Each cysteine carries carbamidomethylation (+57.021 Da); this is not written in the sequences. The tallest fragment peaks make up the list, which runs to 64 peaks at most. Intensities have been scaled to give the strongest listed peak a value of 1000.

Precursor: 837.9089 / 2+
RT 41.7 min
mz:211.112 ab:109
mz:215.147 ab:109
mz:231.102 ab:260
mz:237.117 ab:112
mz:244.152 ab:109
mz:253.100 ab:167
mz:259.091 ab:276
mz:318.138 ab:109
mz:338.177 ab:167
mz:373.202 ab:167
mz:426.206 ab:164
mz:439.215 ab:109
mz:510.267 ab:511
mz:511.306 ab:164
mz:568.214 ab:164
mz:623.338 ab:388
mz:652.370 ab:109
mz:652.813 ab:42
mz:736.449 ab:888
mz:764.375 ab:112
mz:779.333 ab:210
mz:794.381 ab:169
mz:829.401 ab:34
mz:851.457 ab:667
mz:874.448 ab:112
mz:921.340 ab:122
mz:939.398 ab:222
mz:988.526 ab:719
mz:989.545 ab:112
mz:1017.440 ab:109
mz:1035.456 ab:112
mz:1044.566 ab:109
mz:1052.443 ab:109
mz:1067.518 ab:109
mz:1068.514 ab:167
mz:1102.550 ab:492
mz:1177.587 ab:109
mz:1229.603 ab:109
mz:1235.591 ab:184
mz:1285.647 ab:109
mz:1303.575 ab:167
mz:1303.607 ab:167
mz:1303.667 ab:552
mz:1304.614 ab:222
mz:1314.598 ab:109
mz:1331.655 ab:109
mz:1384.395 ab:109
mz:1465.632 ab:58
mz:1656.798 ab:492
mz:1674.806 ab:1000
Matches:
  EEISNNHDLIATYR (99%)
Elemental formula: C71H111N21O26
Mass error: +1.4 ppm
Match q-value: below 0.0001
Neutral mass: 1673.803 Da
What each peak is:
  1674.806 parent
  736.449 y6
  988.526 y8
  851.457 y7
  510.267 y4
  1102.550 y9
  259.091 b2
  231.102 a2
  939.398 b8
  338.177 y2
  764.375 y13-H2O++
  1035.456 b9-NH3
  1285.647 y11-H2O
  829.401 parent-NH3++

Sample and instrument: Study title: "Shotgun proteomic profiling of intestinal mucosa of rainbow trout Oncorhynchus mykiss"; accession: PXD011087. The origin of the sample is Oncorhynchus mykiss. Sample conditions: material: posterior intestinal mucosa; treatment: Yersinia ruckeri biotype 1 (CSF007-82) bath exposure; time: 3 days post exposure; extract: FASP tryptic digest. The digesting enzyme was trypsin. The experiment used TripleTOF 5600 as its mass spectrometer.